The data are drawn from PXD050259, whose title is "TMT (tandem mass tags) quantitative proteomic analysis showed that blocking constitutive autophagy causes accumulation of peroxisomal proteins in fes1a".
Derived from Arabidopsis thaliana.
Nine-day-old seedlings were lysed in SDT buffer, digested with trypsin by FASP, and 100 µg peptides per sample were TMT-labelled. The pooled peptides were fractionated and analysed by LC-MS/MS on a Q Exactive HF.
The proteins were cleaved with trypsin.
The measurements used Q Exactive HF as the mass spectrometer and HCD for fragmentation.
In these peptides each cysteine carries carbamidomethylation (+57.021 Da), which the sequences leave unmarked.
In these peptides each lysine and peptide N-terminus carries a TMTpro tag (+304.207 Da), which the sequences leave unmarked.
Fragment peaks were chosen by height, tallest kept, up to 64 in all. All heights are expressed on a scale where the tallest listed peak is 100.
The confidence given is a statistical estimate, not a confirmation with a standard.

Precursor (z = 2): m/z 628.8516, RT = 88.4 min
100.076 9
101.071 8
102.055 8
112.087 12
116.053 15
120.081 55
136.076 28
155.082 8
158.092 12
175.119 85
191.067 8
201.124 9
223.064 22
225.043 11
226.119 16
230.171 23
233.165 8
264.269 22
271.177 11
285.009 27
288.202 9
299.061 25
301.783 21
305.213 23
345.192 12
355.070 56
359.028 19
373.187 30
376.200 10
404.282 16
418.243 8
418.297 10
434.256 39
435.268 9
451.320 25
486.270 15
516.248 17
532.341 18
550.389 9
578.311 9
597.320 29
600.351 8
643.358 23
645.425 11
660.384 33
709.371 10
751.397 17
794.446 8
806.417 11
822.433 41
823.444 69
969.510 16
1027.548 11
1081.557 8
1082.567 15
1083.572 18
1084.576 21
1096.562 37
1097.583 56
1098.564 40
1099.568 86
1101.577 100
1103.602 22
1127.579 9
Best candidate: EYPGAFIR, near certain, 99%
Molecular formula: C53[13C]7H90N12[15N]2O15 | Theoretical neutral mass: 1255.6886 Da | Mass error: +0.1 ppm | Share of listed intensity explained: 41% | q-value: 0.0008 | Residues whose order the peaks leave open: P3-G4
Peak labels:
100.076 9 none
101.071 8 none
102.055 8 immonium E
112.087 12 immonium R-NH3
116.053 15 none
120.081 55 immonium F
136.076 28 immonium Y
155.082 8 none
158.092 12 y1-NH3
175.119 85 y1
191.067 8 none
201.124 9 none
223.064 22 none
225.043 11 none
226.119 16 internal PGA
230.171 23 none
233.165 8 none
264.269 22 none
271.177 11 y2-NH3
285.009 27 none
288.202 9 y2
299.061 25 none
301.783 21 none
305.213 23 cleaved tag
345.192 12 none
355.070 56 none
359.028 19 none
373.187 30 internal PGAF
376.200 10 none
404.282 16 none
418.243 8 y3-NH3
418.297 10 none
434.256 39 b1
435.268 9 y3
451.320 25 none
486.270 15 internal PGAFI
516.248 17 none
532.341 18 none
550.389 9 none
578.311 9 none
597.320 29 b2
600.351 8 none
643.358 23 y6-NH3
645.425 11 none
660.384 33 y6
709.371 10 none
751.397 17 b4
794.446 8 none
806.417 11 y7-NH3
822.433 41 b5
823.444 69 y7
969.510 16 b6
1027.548 11 none
1081.557 8 none
1082.567 15 none
1083.572 18 none
1084.576 21 none
1096.562 37 none
1097.583 56 none
1098.564 40 none
1099.568 86 none
1101.577 100 none
1103.602 22 none
1127.579 9 none